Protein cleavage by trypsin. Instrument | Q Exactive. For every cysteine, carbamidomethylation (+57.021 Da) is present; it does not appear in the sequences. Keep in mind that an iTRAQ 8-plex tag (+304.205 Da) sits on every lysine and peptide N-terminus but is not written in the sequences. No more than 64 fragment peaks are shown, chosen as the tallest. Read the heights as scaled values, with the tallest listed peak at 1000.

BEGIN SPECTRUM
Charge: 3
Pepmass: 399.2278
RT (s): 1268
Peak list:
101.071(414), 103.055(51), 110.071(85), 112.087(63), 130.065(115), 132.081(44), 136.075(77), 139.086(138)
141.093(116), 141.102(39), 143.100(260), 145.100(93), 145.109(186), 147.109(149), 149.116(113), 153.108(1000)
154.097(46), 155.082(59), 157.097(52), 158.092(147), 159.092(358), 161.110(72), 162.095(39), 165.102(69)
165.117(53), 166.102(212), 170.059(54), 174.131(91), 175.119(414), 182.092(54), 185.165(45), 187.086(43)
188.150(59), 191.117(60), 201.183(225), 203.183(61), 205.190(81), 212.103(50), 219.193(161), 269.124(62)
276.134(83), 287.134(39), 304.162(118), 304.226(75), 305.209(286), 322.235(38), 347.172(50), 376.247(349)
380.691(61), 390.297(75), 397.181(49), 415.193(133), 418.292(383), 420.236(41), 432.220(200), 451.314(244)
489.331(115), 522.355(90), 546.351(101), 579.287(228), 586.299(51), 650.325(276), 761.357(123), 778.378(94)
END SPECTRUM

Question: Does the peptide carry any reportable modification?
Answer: Modifications to report: none.

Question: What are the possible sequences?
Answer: IQAFQER
Match confidence: 0.95

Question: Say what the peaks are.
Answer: 175.119 -> y1+, 304.162 -> y2+, 432.220 -> y3+, 579.287 -> y4+, 650.325 -> y5+, 778.378 -> y6+, 418.292 -> b1+, 546.351 -> b2+, 158.092 -> y1-NH3+, 287.134 -> y2-NH3+, 415.193 -> y3-NH3+, 761.357 -> y6-NH3+, 380.691 -> y6-H2O++, 390.297 -> a1+, 347.172 -> int QAF, 101.071 -> imm. Q, 112.087 -> imm. R-NH3

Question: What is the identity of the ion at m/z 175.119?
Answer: The peak at m/z 175.119 comes from y1+, that is, the last residue (R), charge 1+.